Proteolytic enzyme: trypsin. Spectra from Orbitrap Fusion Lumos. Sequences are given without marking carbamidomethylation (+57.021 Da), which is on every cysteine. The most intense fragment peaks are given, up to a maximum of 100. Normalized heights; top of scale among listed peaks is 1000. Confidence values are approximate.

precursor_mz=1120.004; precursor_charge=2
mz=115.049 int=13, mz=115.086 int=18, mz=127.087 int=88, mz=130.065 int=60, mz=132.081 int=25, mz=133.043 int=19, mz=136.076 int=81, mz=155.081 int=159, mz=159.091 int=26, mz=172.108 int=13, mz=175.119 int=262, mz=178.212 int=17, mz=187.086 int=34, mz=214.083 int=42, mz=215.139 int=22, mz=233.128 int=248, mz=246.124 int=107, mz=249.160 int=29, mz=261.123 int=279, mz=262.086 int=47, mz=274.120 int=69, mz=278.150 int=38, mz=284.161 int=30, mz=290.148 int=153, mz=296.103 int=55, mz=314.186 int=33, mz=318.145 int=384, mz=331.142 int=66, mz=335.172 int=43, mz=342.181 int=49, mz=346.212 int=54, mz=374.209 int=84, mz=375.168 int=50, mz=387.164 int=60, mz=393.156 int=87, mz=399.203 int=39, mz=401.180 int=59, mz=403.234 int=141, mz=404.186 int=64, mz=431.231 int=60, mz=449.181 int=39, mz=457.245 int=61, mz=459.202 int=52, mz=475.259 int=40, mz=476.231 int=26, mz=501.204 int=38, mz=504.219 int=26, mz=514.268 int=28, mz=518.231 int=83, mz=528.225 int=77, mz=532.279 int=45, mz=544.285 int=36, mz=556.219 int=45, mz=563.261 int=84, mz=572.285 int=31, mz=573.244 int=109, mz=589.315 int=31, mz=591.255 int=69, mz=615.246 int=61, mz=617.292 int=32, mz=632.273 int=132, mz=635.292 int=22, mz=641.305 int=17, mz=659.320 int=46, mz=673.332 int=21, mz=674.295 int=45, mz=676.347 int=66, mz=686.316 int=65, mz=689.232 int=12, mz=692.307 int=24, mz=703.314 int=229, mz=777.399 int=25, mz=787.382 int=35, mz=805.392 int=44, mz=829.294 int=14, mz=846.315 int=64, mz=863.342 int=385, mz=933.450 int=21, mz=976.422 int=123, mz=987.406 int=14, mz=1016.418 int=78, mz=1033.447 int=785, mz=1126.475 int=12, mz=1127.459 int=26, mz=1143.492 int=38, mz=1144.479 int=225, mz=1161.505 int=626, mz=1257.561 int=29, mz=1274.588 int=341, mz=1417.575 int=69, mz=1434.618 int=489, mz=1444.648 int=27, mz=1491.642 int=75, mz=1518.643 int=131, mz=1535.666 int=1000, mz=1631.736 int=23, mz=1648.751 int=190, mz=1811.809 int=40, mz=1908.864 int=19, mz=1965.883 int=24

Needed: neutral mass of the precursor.
2237.993 Da, i.e. (m/z − 1.00728) × 2.

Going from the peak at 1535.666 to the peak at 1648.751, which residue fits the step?
That is a gap of 113.085, so it matches leucine or isoleucine (L/I) (residue mass 113.084).

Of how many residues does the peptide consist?
Peptide length = 19 residues.

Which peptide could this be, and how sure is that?
SWGPYITCIQGLCANNNDR
P(correct): 99%

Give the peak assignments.
127.087	GP-CO internal
133.043	imm. C(cam)
136.076	imm. Y
155.081	GP internal
159.091	imm. W
175.119	y1
215.139	IT internal
233.128	PY-CO internal
246.124	a2
261.123	PY internal
262.086	TC internal
274.120	b2
290.148	y2
318.145	GPY internal
331.142	b3
374.209	PYI internal
375.168	ITC internal
387.164	y3-NH3
404.186	y3
431.231	GPYI internal
459.202	CIQG internal
501.204	y4-NH3
518.231	y4
563.261	a5
573.244	b5-H2O
591.255	b5
615.246	y5-NH3
632.273	y5
703.314	y6
787.382	b7-H2O
805.392	b7
846.315	y7-NH3
863.342	y7
976.422	y8
1016.418	y9-NH3
1033.447	y9
1143.492	y10-H2O
1144.479	y10-NH3
1161.505	y10
1257.561	y11-NH3
1274.588	y11
1434.618	y12
1518.643	y13-NH3
1535.666	y13
1631.736	y14-NH3
1648.751	y14
1811.809	y15
1908.864	y16
1965.883	y17

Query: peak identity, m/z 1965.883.
Peak m/z 1965.883 -> y17: the last 17 residues (GPYITCIQGLCANNNDR), charge 1+.

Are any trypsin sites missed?
No, none.

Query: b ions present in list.
b2, b3, b5 and b7.